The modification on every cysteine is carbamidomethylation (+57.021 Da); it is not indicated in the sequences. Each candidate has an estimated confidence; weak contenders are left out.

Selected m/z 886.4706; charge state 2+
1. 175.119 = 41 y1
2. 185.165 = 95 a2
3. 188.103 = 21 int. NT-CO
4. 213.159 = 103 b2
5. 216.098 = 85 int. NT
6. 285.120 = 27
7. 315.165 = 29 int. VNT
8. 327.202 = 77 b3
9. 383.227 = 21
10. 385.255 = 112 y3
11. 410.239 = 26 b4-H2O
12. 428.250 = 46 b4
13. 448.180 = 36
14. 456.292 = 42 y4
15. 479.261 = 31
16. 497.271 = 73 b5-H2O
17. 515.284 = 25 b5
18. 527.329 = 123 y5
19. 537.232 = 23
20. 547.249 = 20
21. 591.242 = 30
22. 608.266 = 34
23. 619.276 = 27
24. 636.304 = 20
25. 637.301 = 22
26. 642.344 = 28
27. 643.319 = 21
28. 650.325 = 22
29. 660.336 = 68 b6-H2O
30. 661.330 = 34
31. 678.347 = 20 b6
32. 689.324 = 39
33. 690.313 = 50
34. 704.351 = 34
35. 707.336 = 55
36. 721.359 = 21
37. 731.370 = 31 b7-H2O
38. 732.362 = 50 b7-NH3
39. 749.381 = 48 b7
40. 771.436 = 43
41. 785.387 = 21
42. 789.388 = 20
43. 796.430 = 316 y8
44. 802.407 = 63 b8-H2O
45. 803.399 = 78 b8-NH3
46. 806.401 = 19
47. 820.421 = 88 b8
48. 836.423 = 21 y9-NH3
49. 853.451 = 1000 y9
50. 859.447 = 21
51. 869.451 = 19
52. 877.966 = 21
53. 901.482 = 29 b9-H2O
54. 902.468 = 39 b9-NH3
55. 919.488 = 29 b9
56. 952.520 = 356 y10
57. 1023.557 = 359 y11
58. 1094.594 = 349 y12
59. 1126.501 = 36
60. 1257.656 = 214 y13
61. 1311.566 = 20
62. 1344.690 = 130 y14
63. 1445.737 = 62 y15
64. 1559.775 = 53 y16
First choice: IVNTSYAAVGPGDAAPIR
Reliability: 99%
Modifications: none | Molecular formula: C78H126N22O25 | Intensity explained: 84% | Backbone bonds with an ion: 13 of 17 | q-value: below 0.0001 | Observed mass: 1770.927 Da

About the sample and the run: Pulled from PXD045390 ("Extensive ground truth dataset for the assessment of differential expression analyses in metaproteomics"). Digestion enzyme: trypsin. Mass spectrometer: Orbitrap Exploris 480. Fragmentation method: HCD.